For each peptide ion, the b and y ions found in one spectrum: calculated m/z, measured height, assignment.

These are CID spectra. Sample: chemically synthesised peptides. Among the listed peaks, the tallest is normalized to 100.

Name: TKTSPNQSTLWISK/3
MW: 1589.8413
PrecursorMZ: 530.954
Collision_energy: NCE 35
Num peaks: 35
166.102 1 b3^2
174.118 1 y3^2
230.150 27 b2
234.145 27 y2
258.145 6 b5^2
267.158 2 y4^2
315.166 19 b6^2
323.700 16 y5^2
331.198 10 b3
347.229 21 y3
374.224 11 y6^2
379.196 76 b7^2
417.740 17 y7^2
418.230 30 b4
422.712 32 b8^2
473.235 31 b9^2
481.769 36 y8^2
515.282 24 b5
533.308 3 y4
587.317 44 y10^2
622.817 12 b11^2
629.325 25 b6
646.392 49 y5
679.359 30 b12^2
681.357 81 y12^2
722.875 17 b13^2
745.404 6 y13^2
747.440 59 y6
757.384 12 b7
834.472 100 y7
844.416 5 b8
945.464 4 b9
962.531 10 y8
1058.548 1 b10
1076.573 1 y9

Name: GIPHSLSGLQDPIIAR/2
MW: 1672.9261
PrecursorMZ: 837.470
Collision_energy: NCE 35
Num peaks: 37
246.156 1 y2
268.166 1 b3
359.240 1 y3
375.201 1 b8^2
405.224 1 b4
463.277 1 y8^2
472.324 1 y4
491.788 1 y9^2
492.257 2 b5
535.304 1 y10^2
553.285 1 b11^2
569.377 26 y5
605.341 4 b6
635.362 1 y12^2
658.354 1 b13^2
684.404 5 y6
692.373 5 b7
703.891 1 y13^2
714.896 1 b14^2
749.394 1 b8
750.414 1 b15^2
752.418 100 y14^2
812.462 5 y7
862.478 3 b9
925.547 2 y8
982.568 8 y9
990.537 4 b10
1069.600 13 y10
1105.564 14 b11
1182.684 4 y11
1202.616 1 b12
1269.716 7 y12
1315.700 1 b13
1406.775 1 y13
1428.785 2 b14
1499.822 1 b15
1503.828 1 y14

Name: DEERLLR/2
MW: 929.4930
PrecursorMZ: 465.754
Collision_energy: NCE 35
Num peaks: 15
175.119 11 y1
245.077 3 b2
265.614 1 b4^2
279.198 21 y4^2
288.203 4 y2
322.156 1 b5^2
343.719 81 y5^2
374.119 1 b3
401.287 8 y3
408.240 100 y6^2
530.221 3 b4
557.388 1 y4
643.305 3 b5
686.431 1 y5
756.389 14 b6

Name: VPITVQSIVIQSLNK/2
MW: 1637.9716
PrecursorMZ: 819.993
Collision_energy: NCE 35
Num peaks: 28
261.156 4 y2
310.213 4 b3
374.240 3 y3
411.260 13 b4
461.272 22 y4
501.303 1 y9^2
510.329 13 b5
589.330 30 y5
638.387 22 b6
665.390 1 y12^2
702.414 50 y6
725.419 8 b7
770.459 51 y14^2
801.483 72 y7
838.503 20 b8
914.567 27 y8
937.572 17 b9
1001.599 67 y9
1050.656 14 b10
1129.658 100 y10
1178.714 13 b11
1228.726 34 y11
1265.746 3 b12
1329.774 55 y12
1378.830 2 b13
1442.858 14 y13
1492.873 3 b14
1539.911 1 y14

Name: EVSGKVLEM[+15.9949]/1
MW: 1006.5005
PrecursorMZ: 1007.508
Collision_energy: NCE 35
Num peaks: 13
295.096 1 y2
316.150 3 b3
373.172 2 b4
408.180 2 y3
501.267 23 b5
507.248 5 y4
600.335 62 b6
635.343 6 y5
692.365 23 y6
713.419 55 b7
779.397 41 y7
842.462 100 b8
878.465 7 y8

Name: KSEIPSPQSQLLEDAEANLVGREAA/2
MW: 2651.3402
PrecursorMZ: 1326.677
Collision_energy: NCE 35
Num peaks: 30
446.236 2 y4
458.261 7 b4
503.257 21 y5
555.314 2 b5
602.326 11 y6
608.302 2 y12^2
642.346 8 b6
672.823 1 y13^2
715.410 9 y7
719.383 1 b13^2
729.365 1 y14^2
739.398 4 b7
812.415 4 b15^2
829.453 14 y8
867.457 5 b8
893.453 1 y17^2
900.490 38 y9
912.455 4 b17^2
954.489 4 b9
957.482 1 y18^2
969.476 1 b18^2
1029.532 14 y10
1049.524 2 y20^2
1075.552 2 b20^2
1082.548 7 b10
1098.051 8 y21^2
1100.569 100 y11
1195.632 8 b11
1215.596 30 y12
1308.716 8 b12

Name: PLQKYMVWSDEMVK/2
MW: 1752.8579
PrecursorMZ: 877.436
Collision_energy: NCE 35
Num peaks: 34
246.181 1 y2
339.203 18 b3
377.222 5 y3
430.739 1 b7^2
467.298 18 b4
497.239 1 y8^2
506.264 19 y4
567.294 1 b9^2
621.291 9 y5
624.808 3 b10^2
630.361 18 b5
644.291 1 y10^2
689.329 7 b11^2
708.323 44 y6
708.339 44 y11^2
754.849 8 b12^2
761.401 26 b6
772.368 19 y12^2
804.383 7 b13^2
828.910 17 y13^2
860.470 64 b7
894.403 70 y7
993.471 46 y8
1046.549 29 b8
1124.511 74 y9
1133.581 8 b9
1248.608 19 b10
1287.575 100 y10
1377.651 8 b11
1415.670 29 y11
1508.691 9 b12
1543.728 7 y12
1607.760 8 b13
1656.812 1 y13

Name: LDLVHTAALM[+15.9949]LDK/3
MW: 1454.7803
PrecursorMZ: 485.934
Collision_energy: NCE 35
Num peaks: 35
147.113 1 y1
188.116 1 y3^2
229.118 19 b2
261.633 1 y4^2
262.140 1 y2
289.668 1 b5^2
318.175 2 y5^2
340.192 1 b6^2
342.202 3 b3
353.694 2 y6^2
375.224 5 y3
375.711 5 b7^2
389.212 1 y7^2
411.229 2 b8^2
439.736 2 y8^2
441.271 1 b4
508.266 11 y9^2
522.259 5 y4
541.289 1 b10^2
557.800 17 y10^2
578.330 1 b5
597.831 1 b11^2
614.342 100 y11^2
635.343 4 y5
655.345 3 b12^2
671.855 62 y12^2
679.377 3 b6
706.380 6 y6
750.414 1 b7
777.417 2 y7
821.452 1 b8
878.465 2 y8
934.536 1 b9
1015.524 1 y9
1081.571 1 b10

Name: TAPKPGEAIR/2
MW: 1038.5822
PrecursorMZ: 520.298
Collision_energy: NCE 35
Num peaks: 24
173.092 1 b2
175.119 2 y1
248.150 1 b5^2
270.145 1 b3
273.156 1 y5^2
288.203 1 y2
321.682 2 y6^2
341.182 1 b7^2
359.240 3 y3
385.730 2 y7^2
398.240 1 b4
434.256 100 y8^2
469.775 5 y9^2
488.283 7 y4
495.293 1 b5
545.304 2 y5
552.314 1 b6
642.357 83 y6
681.357 1 b7
752.394 1 b8
770.452 3 y7
865.478 1 b9
867.505 11 y8
938.542 1 y9

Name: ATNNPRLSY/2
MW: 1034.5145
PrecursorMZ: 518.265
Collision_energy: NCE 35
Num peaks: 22
173.092 6 b2
182.081 25 y1
269.113 42 y2
287.135 3 b3
318.179 1 y5^2
327.670 1 b6^2
375.201 2 y6^2
382.197 8 y3
384.212 10 b7^2
401.178 39 b4
427.728 27 b8^2
432.222 43 y7^2
482.746 20 y8^2
498.231 1 b5
538.298 5 y4
635.351 100 y5
654.332 12 b6
749.394 30 y6
767.416 20 b7
854.448 28 b8
863.437 33 y7
964.485 1 y8

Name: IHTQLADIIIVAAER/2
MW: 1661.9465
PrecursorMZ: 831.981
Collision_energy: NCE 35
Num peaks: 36
251.150 21 b2
304.162 9 y2
352.198 7 b3
375.199 18 y3
386.240 4 y7^2
390.206 22 b7^2
446.236 17 y4
480.257 8 b4
500.295 3 y9^2
535.814 1 y10^2
545.304 64 y5
559.832 1 b10^2
592.356 2 y11^2
593.341 21 b5
609.366 6 b11^2
656.385 4 y12^2
658.388 72 y6
664.378 30 b6
680.403 4 b13^2
744.925 15 b14^2
771.472 33 y7
775.438 44 y14^2
779.405 24 b7
884.556 30 y8
892.489 19 b8
999.583 46 y9
1005.573 44 b9
1070.620 69 y10
1118.657 28 b10
1183.704 35 y11
1217.725 26 b11
1288.762 12 b12
1311.763 41 y12
1359.799 1 b13
1412.811 100 y13
1488.842 2 b14